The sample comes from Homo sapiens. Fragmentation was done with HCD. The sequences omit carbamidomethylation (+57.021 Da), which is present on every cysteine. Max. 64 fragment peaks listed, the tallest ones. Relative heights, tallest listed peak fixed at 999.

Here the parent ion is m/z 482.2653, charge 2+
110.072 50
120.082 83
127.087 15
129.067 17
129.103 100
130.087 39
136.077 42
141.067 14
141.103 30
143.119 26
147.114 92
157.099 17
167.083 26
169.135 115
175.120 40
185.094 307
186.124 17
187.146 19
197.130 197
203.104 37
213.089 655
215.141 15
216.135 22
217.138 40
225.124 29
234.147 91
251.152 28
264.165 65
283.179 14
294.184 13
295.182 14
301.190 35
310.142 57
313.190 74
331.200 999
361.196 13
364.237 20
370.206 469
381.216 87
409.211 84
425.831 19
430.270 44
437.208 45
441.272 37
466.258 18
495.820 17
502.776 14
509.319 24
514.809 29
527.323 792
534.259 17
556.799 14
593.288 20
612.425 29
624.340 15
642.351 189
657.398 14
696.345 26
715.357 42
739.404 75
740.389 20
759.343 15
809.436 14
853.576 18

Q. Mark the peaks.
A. 331.20: y3+, 527.32: y5+, 213.09: internal PD, 370.21: y7++, 185.09: internal PS, 197.13: a2+, 642.35: y6+, 129.10: y1-H2O+, 147.11: y1+, 234.15: y2+, 381.22: internal PVPS, 409.21: a4+, 739.40: y7+, 313.19: y3-H2O+, 264.17: y5++, 310.14: internal PDP, 437.21: b4+, 430.27: y4+, 130.09: y1-NH3+, 225.12: b2+, 167.08: internal PS-H2O, 216.14: y2-H2O+, 157.10: internal PS-CO, 534.26: b5+, 624.34: y6-H2O+, 361.20: y7-H2O++, 294.18: a3+

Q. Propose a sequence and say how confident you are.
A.
1. (pyro)-QLPDPVPSK: 99%

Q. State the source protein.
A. tRNA wybutosine-synthesizing protein 2 homolog (TRMT12, Q53H54), residues 88 to 96.

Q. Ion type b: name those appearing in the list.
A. b2, b4 and b5.

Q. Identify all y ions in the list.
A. y1, y2, y3, y4, y5, y6 and y7.

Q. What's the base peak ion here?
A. At m/z 331.200: y3+, corresponding to the last 3 residues (PSK), charge 1+.